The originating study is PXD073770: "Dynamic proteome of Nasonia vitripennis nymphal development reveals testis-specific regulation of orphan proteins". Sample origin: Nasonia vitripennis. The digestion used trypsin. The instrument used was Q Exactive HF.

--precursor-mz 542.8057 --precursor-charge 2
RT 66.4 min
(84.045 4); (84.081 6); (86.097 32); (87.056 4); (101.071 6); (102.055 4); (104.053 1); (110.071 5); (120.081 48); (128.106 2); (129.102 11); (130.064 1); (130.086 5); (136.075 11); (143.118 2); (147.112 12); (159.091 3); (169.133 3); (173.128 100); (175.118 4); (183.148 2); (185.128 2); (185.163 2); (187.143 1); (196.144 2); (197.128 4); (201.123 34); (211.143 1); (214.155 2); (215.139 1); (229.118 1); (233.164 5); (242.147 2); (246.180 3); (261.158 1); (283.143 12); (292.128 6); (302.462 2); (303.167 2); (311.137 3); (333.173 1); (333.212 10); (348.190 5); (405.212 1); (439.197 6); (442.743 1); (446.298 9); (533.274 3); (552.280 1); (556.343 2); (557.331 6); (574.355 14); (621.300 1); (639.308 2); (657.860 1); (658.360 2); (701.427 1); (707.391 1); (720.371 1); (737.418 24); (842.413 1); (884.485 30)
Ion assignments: 147.112 [y1], 246.180 [y2], 333.212 [y3], 446.298 [y4], 574.355 [y5], 737.418 [y6], 884.485 [y7], 442.743 [y7²⁺], 201.123 [b2], 348.190 [b3], 639.308 [b5], 129.102 [y1-H2O], 130.086 [y1-NH3], 215.139 [y4-NH3²⁺], 556.343 [y5-H2O], 557.331 [y5-NH3], 621.300 [b5-H2O], 173.128 [a2], 214.155 [int(QL-CO)], 233.164 [int(LF-CO)], 242.147 [int(QL)], 261.158 [int(LF)], 283.143 [int(FY-CO)], 292.128 [int(YQ)], 311.137 [int(FY)], 405.212 [int(YQL)], 439.197 [int(FYQ)], 552.280 [int(LFYQ)], 84.045 [immonium Q-NH3], 84.081 [immonium K-NH3], 86.097 [immonium L/I], 101.071 [immonium Q], 120.081 [immonium F], 136.075 [immonium Y]
Sequences that fit:
1) SLFYQLSVK: 0.99
Molecular formula: C52H81N11O14
Theoretical neutral mass: 1083.5964 Da
Precursor mass error: +0.4 ppm
Explained intensity: 87%
Backbone bonds with an ion: 7 of 8
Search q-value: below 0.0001
Taxon: Nasonia vitripennis
Precursor neutral mass: 1083.597 Da